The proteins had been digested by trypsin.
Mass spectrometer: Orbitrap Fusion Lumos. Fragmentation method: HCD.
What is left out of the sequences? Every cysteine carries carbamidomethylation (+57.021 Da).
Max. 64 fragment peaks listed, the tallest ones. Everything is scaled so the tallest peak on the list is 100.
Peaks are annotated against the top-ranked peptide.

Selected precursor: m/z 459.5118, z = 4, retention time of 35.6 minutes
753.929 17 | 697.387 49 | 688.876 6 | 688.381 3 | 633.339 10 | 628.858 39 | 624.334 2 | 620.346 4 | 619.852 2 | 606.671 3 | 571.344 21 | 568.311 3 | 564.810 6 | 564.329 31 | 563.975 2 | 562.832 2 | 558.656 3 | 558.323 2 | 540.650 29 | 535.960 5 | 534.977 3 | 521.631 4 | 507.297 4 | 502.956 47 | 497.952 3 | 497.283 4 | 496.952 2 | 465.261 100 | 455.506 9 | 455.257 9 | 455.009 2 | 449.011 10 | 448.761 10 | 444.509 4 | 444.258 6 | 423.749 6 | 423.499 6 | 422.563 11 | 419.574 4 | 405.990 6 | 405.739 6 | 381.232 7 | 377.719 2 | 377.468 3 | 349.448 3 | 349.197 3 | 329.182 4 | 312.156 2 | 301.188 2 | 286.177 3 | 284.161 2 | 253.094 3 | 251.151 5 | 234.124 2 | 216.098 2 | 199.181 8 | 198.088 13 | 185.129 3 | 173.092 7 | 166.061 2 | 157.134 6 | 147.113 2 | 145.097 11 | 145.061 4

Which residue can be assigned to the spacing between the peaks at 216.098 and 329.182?
Difference 113.084, in line with leucine or isoleucine (L/I) (residue mass 113.084).

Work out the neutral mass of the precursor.
By the relation M = (m/z − 1.00728) × 4, M is 1834.018 Da.

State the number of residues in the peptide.
The peptide is 17 residues long.

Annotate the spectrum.
147.113 y1, 145.097 y3++, 571.344 y11++, 381.232 y11+++, 628.858 y12++, 419.574 y12+++, 697.387 y13++, 465.261 y13+++, 753.929 y14++, 502.956 y14+++, 377.468 y14++++, 540.650 y15+++, 405.739 y15++++, 564.329 y16+++, 423.499 y16++++, 145.061 b1, 216.098 b2, 329.182 b3, 562.832 y11-NH3++, 619.852 y12-H2O++, 620.346 y12-NH3++, 688.381 y13-H2O++, 688.876 y13-NH3++, 198.088 b2-H2O, 301.188 a3, 455.009 precursor-H2O++++, 455.257 precursor-NH3++++, 157.134 internal AL-CO, 185.129 internal AL, 251.151 internal IH, 253.094 internal HD, 377.719 y14++++ isotope, 405.990 y15++++ isotope, 423.749 y16++++ isotope, 455.506 precursor-NH3++++ isotope

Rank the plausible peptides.
[Carbamyl]-TALIHDGLARGIREAAK
Confidence in the match: probable, 85%
Not ruled out: n/a